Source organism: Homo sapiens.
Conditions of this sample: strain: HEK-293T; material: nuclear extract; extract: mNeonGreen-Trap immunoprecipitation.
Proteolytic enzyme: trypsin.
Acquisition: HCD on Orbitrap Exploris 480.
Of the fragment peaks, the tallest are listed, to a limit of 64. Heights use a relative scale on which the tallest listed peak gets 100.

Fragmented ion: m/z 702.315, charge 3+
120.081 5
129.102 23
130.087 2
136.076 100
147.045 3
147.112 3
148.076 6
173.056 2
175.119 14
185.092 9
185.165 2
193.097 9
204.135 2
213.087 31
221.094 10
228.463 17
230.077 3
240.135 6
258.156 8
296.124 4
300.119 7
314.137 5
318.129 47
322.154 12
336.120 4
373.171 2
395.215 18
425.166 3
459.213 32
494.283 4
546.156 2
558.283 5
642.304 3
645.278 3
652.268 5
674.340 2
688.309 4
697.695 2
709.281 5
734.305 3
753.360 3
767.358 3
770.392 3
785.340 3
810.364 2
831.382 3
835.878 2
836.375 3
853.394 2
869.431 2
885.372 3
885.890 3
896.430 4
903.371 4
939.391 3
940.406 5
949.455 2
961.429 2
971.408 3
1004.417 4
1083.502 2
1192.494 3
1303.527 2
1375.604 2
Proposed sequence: EKDSVM[+15.9949]SANGKPDPDTVPDS
Confidence: tentative, 60%
Runners-up: something else (tentative, 40%)
Explained peaks: y3 = 318.129 | b3 = 373.171 | b13 = 1375.604 | b13²⁺ = 688.309 | y3-H2O = 300.119 | b2-H2O = 240.135 | b15-H2O²⁺ = 785.340 | b16-H2O²⁺ = 835.878 | b16-NH3²⁺ = 836.375 | b17-NH3²⁺ = 885.890